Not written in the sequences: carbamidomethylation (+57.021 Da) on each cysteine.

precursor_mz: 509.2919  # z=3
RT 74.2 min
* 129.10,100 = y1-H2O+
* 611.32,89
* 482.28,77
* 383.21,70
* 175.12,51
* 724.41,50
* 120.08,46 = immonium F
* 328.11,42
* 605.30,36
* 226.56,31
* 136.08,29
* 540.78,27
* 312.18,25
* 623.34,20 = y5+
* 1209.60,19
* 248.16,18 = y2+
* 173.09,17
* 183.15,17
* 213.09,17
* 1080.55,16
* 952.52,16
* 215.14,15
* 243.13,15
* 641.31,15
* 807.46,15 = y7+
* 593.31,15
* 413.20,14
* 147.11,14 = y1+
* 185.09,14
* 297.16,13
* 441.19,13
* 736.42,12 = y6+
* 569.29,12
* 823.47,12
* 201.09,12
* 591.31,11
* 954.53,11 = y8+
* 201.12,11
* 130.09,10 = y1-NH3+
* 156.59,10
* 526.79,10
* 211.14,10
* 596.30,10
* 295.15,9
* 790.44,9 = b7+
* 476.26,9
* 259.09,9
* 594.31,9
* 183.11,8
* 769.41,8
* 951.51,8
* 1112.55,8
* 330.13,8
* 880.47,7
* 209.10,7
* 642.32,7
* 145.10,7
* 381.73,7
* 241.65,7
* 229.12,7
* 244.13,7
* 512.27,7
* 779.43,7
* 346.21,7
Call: SKN(deam)KLFALDFLTK (confidence 80%)
Measured neutral mass: 1524.854 Da

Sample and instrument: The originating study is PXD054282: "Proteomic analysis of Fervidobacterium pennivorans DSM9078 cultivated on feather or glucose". The sample was taken from Fervidobacterium pennivorans DSM 9078. Sample conditions: strain: DSM 9078; genome: CP003260. The sample was digested using trypsin. Acquisition instrument: Orbitrap Exploris 480.